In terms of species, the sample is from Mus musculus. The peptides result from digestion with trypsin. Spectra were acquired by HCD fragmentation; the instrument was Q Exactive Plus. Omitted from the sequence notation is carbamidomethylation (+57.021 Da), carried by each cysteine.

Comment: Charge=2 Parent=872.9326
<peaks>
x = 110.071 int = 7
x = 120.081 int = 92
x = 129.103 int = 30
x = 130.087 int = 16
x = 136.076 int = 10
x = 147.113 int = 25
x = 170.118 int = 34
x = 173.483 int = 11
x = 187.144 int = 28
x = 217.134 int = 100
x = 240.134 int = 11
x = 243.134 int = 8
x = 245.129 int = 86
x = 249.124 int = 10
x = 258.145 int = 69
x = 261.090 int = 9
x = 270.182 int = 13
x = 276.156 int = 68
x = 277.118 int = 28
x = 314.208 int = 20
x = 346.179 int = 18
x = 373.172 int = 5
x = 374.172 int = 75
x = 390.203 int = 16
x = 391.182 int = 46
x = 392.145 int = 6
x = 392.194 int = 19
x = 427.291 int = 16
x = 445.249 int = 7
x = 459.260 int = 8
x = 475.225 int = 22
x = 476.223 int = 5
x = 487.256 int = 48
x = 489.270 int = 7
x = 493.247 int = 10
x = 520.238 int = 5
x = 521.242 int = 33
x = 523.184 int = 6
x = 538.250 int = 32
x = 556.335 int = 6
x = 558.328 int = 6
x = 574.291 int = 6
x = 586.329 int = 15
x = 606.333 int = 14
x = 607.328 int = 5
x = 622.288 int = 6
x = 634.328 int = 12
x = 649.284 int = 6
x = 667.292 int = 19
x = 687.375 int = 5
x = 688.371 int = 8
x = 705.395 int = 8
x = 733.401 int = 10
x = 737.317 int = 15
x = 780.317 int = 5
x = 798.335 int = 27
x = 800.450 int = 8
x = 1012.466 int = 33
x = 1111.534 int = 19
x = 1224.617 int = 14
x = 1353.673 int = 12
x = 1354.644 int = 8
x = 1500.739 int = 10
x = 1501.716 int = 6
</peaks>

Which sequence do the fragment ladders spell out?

With m/z 872.9326 and charge 2+, the precursor has a neutral mass of 1743.851 Da.

y ladder, starting at 19.018 for water plus a proton, read from the C-terminus:
y1 147.113: +128.095 = K
y2 276.156: +129.043 = E
y3 391.182: +115.026 = D
y4 538.250: +147.068 = F
y5 667.292: +129.042 = E
y6 798.335: +131.043 = M
y 1012.466: +214.131 = a gap that could be L/I + T
y 1111.534: +99.068 = V
y 1224.617: +113.083 = L/I
y 1353.673: +129.056 = E
y 1500.739: +147.066 = F
Final y -> MH+: 244.12 = a gap that could be F + P, or L/I + M

Beginning at a proton (1.007), read the b ions from the N-terminus:
b2 245.129: +244.122 = a gap that could be F + P, or L/I + M
b3 392.194: +147.065 = F
b4 521.242: +129.048 = E
b5 634.328: +113.086 = L/I
b6 733.401: +99.073 = V

Reading, N- to C-terminus: {244.122}FELV{214.131}MEFDEK (unresolved stretches are given as masses). Read L as L or I.

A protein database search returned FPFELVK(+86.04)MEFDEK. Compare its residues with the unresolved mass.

Gap 244.122 -> FP (244.121)
Gap 214.131 -> K(+86.04) (214.132)
Its calculated mass is 1743.843 Da, and the precursor gives 1743.851.

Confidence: fairly high, 90%
Assigned peaks:
  217.134 a2
  120.081 Imm-F
  245.129 b2
  374.172 int PFE
  258.145 y2-H2O
  276.156 y2
  487.256 int PFEL
  391.182 y3
  1012.466 y7
  521.242 b4
  538.250 y4
  129.103 y1-H2O
  277.118 int FE
  798.335 y6
  147.113 y1
  475.225 int K(+86.04)ME
  314.208 int VK(+86.04)
  667.292 y5
  392.194 b3
  1111.534 y8
  346.179 int K(+86.04)M
  390.203 int FEL
  130.087 y1-NH3
  427.291 int LVK(+86.04)
  586.329 int PFELV
  1224.617 y9
  606.333 a5
  634.328 b5
  1353.673 y10
  249.124 int FE-CO
  733.401 b6
  1500.739 y11
  493.247 a4
  261.090 int ME
  243.134 int EL
  705.395 a6
  445.249 int VK(+86.04)M
  489.270 int FELV
  574.291 int VK(+86.04)ME
  622.288 int K(+86.04)MEF
  523.184 int MEFD
  558.328 int LVK(+86.04)M
  649.284 y5-H2O
  392.145 int EFD
  556.335 int ELVK(+86.04)
  780.317 y6-H2O
  373.172 y3-H2O
  520.238 y4-H2O